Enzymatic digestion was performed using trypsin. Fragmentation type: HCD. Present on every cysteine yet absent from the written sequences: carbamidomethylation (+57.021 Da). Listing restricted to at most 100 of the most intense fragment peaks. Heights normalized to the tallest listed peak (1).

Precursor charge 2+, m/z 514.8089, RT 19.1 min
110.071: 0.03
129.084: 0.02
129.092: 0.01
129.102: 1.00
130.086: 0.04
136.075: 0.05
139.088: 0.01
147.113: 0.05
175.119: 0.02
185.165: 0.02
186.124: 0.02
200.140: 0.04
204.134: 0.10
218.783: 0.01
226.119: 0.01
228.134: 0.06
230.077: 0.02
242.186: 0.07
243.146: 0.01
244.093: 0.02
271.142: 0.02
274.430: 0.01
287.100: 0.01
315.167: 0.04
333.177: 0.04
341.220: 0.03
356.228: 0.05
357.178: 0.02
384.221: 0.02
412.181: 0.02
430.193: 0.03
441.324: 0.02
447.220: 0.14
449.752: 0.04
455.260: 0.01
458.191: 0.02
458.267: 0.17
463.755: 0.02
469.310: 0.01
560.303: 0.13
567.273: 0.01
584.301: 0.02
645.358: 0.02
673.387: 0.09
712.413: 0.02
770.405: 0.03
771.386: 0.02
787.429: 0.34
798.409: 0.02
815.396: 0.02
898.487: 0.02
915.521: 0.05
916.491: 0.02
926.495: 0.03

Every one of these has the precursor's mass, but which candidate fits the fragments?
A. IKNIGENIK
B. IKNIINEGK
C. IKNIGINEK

Answer: B

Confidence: near certain, 99%
Fragment matches:
147.113 y1
204.134 y2
333.177 y3
447.220 y4
560.303 y5
673.387 y6
787.429 y7
915.521 y8
458.267 y8++
242.186 b2
356.228 b3
469.310 b4
129.102 y1-H2O
130.086 y1-NH3
186.124 y2-H2O
315.167 y3-H2O
430.193 y4-NH3
770.405 y7-NH3
898.487 y8-NH3
449.752 y8-NH3++
200.140 internal-NI-CO
228.134 internal-NI
243.146 internal-KN
244.093 internal-NE
341.220 internal-NII
357.178 internal-INE
455.260 internal-NIIN